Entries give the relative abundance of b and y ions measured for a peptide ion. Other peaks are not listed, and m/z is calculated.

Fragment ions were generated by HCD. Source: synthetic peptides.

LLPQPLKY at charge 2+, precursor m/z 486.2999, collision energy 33
182.081 160 y1
227.175 190 b2
310.176 300 y2
373.216 460 y6 2+
423.260 40 y3
429.758 20 y7 2+
520.313 999 y4
648.372 40 y5
745.424 539 y6
858.508 30 y7

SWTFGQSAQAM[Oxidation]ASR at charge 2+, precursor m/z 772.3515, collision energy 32
175.119 260 y1
262.151 140 y2
274.119 929 b2
333.188 210 y3
375.166 420 b3
480.223 160 y4
551.261 350 y5
679.319 320 y6
750.356 320 y7
837.388 919 y8
965.447 240 y9
1022.468 999 y10
1169.537 420 y11
1270.584 380 y12

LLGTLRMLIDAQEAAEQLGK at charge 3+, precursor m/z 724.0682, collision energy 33
147.113 130 y1
204.134 529 y2
227.175 549 b2
284.197 70 b3
317.218 480 y3
385.245 40 b4
393.239 80 b7 2+
445.277 330 y4
449.781 60 b8 2+
487.251 20 y9 2+
506.323 20 b9 2+
563.836 140 b10 2+
574.320 380 y5
599.355 40 b11 2+
645.357 679 y6
654.430 100 b6
663.384 50 b12 2+
716.394 979 y7
727.905 90 b13 2+
785.470 440 b7
836.938 30 y15 2+
845.436 869 y8
893.480 70 y16 2+
898.554 609 b8
944.004 50 y17 2+
972.515 999 y18 2+
973.495 619 y9
1011.638 420 b9
1029.057 140 y19 2+
1044.532 170 y10
1126.665 679 b10
1159.559 210 y11
1197.702 360 b11
1272.643 60 y12
1325.761 100 b12
1454.804 20 b13

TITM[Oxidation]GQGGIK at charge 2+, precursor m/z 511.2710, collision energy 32
147.113 110 y1
215.139 490 b2
260.197 20 y2
316.187 70 b3
317.218 40 y3
353.681 60 y7 2+
374.240 140 y4
404.205 480 y8 2+
460.747 30 y9 2+
559.320 589 y6
706.355 220 y7
807.403 999 y8
920.487 10 y9

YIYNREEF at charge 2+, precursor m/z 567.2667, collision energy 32
166.086 100 y1
277.155 50 b2
580.273 40 y4
694.315 130 y5
857.379 999 y6
970.463 100 y7

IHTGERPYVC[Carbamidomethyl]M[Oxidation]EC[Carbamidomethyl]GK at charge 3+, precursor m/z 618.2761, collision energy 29
147.113 50 y1
204.134 70 y2
251.150 539 b2
352.198 60 b3
364.165 90 y3
493.208 30 y4
580.233 20 y9 2+
640.243 10 y5
658.283 10 y10 2+
722.805 10 y11 2+
751.315 210 y12 2+
800.274 30 y6
801.839 999 y13 2+
870.369 50 y14 2+
1159.458 20 y9

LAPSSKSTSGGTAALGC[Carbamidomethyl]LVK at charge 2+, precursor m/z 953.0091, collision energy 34
147.113 160 y1
185.128 90 b2
246.181 190 y2
359.265 90 y3
487.251 120 b11 2+
519.296 130 y4
573.293 60 b13 2+
576.317 340 y5
584.340 30 b6
608.812 70 b14 2+
671.372 60 b7
689.401 220 y6
725.390 140 y15 2+
760.439 150 y7
768.906 120 y16 2+
812.422 50 y17 2+
831.476 120 y8
860.949 999 y18 2+
896.467 200 y19 2+
932.523 80 y9
989.545 120 y10
1046.566 260 y11
1133.598 300 y12
1145.580 120 b13
1216.617 70 b14
1234.646 280 y13
1321.678 569 y14
1449.773 80 y15
1536.805 50 y16
1623.837 50 y17

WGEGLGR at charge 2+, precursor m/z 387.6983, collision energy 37
175.119 300 y1
232.140 220 y2
345.224 90 y3
402.246 679 y4
531.289 270 y5
588.310 999 y6

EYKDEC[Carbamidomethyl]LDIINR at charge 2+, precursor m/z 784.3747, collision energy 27
175.119 100 y1
289.162 190 y2
293.113 40 b2
402.246 230 y3
421.208 40 b3
515.330 360 y4
536.235 130 b4
630.357 260 y5
638.322 999 y10 2+
665.278 90 b5
719.853 430 y11 2+
743.441 190 y6
825.308 30 b6
903.472 350 y7
938.392 30 b7
1032.514 300 y8
1053.419 80 b8
1147.541 669 y9
1166.503 30 b9
1275.636 100 y10
1279.588 30 b10